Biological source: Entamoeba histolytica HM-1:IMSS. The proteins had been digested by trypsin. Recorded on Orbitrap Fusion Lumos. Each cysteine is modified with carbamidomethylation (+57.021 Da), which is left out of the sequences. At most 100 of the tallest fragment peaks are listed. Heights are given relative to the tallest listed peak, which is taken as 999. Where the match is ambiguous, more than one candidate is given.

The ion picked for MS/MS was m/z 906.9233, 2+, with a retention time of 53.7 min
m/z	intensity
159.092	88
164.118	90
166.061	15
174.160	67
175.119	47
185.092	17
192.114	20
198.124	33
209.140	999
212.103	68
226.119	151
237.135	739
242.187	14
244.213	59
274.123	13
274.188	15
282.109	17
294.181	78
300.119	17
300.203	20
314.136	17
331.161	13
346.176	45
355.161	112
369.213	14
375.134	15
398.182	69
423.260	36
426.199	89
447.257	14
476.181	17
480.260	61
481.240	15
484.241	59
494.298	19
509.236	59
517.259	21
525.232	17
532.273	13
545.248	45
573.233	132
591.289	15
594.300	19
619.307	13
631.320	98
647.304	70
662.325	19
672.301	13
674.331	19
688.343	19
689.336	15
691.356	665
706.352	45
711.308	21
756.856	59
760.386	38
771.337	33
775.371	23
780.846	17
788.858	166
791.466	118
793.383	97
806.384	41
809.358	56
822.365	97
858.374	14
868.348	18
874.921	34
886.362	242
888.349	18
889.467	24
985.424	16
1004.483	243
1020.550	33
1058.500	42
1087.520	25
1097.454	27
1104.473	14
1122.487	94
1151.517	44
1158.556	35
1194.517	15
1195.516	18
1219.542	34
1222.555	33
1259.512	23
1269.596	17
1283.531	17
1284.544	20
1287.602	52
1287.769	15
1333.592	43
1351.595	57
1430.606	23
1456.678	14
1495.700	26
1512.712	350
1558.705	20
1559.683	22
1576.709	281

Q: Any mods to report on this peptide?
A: Yes; oxidation on M7.

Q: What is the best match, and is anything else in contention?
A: {"HVPQEAM[Oxidation]PTDPNWFK": "near certain"}

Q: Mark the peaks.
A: 294.181 y2, 480.260 y3, 594.300 y4, 691.356 y5, 806.384 y6, 1004.483 y8, 1151.517 y9, 1222.555 y10, 1351.595 y11, 1576.709 y13, 788.858 y13^2+, 237.135 b2, 591.289 b5, 662.325 b6, 809.358 b7, 1122.487 b10, 1219.542 b11, 1333.592 b12, 674.331 y5-17, 1087.520 y9-64, 1158.556 y10-64, 1287.602 y11-64, 1512.712 y13-64, 1558.705 y13-18, 1559.683 y13-17, 756.856 y13-64^2+, 1104.473 b10-18, 209.140 a2, 874.921 parent-64^2+, 198.124 PQ-28 internal, 212.103 PN internal, 226.119 PQ internal, 314.136 PTD internal, 355.161 PQE internal, 398.182 PNW internal, 426.199 PQEA internal, 476.181 QEAM[Oxidation] internal, 525.232 PTDPN internal, 545.248 PNWF internal, 573.233 PQEAM[Oxidation] internal, 711.308 PTDPNW internal, 159.092 imm. W

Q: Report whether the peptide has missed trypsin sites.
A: None present.

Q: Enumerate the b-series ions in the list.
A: b2, b5, b6, b7, b10, b11 and b12.

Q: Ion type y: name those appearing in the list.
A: y2, y3, y4, y5, y6, y8, y9, y10, y11 and y13.